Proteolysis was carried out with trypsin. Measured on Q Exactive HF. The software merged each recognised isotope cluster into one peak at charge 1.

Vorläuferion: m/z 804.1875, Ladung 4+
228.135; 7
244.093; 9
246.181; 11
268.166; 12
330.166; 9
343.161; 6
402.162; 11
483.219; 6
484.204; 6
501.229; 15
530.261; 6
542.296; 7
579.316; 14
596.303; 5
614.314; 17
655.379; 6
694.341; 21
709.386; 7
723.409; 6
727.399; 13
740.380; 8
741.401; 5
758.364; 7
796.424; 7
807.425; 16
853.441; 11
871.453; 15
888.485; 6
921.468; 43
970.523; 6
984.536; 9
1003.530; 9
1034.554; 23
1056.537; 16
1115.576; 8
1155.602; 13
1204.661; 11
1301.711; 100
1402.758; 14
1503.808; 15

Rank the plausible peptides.
SADQVLLSGVQGITDLITTPGLINLDFADVK - 0.99

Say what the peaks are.
| m/z | ion |
|---|---|
| 228.135 | internal QV |
| 244.093 | internal DQ |
| 246.181 | y2+ |
| 268.166 | internal PGL |
| 330.166 | internal ITD |
| 343.161 | internal DQV |
| 402.162 | b4+ |
| 483.219 | b5-H2O+ |
| 484.204 | b5-NH3+ |
| 501.229 | b5+ |
| 579.316 | y5+ |
| 596.303 | b6-H2O+ |
| 614.314 | b6+ |
| 694.341 | y6+ |
| 709.386 | b7-H2O+ |
| 727.399 | b7+ |
| 796.424 | b8-H2O+ |
| 807.425 | y7+ |
| 853.441 | b9-H2O+ |
| 871.453 | b9+ |
| 921.468 | y8+ |
| 970.523 | b10+ |
| 1034.554 | y9+ |
| 1155.602 | b12+ |
| 1204.661 | y11+ |
| 1301.711 | y12+ |
| 1402.758 | y13+ |
| 1503.808 | y14+ |

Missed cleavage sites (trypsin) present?
None present.

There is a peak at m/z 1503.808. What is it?
Peak at m/z 1503.808, assigned y14+: the last 14 residues (TTPGLINLDFADVK), charge 1+.

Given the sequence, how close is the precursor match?
m/z (calc) = 804.1868; error = +0.9 ppm.

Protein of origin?
Cell division protein FtsZ (ftsZ, A0ABY3Z883), residues 182 to 212.